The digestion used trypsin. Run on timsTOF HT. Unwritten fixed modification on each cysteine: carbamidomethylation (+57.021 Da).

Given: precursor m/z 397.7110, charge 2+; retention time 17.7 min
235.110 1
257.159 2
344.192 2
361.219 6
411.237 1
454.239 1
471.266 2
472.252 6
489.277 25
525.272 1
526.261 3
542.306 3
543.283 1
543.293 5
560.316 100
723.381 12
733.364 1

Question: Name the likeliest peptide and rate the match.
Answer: {"AYAQSVR": "almost certain, 99%"}

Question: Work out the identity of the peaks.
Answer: 361.22 y3, 489.28 y4, 560.32 y5, 723.38 y6, 235.11 b2, 257.16 y2-NH3, 344.19 y3-NH3, 471.27 y4-H2O, 472.25 y4-NH3, 542.31 y5-H2O, 543.29 y5-NH3

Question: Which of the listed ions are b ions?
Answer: b2.

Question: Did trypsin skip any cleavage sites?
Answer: Count: 0.

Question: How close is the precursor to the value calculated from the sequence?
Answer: That is an error of -1.0 ppm, since the calculated m/z is 397.7114.

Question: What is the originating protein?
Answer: Uncharacterized protein (D1632_03640, A0A3M7LEC0), residues 614 to 620 (shared; other genes: 1).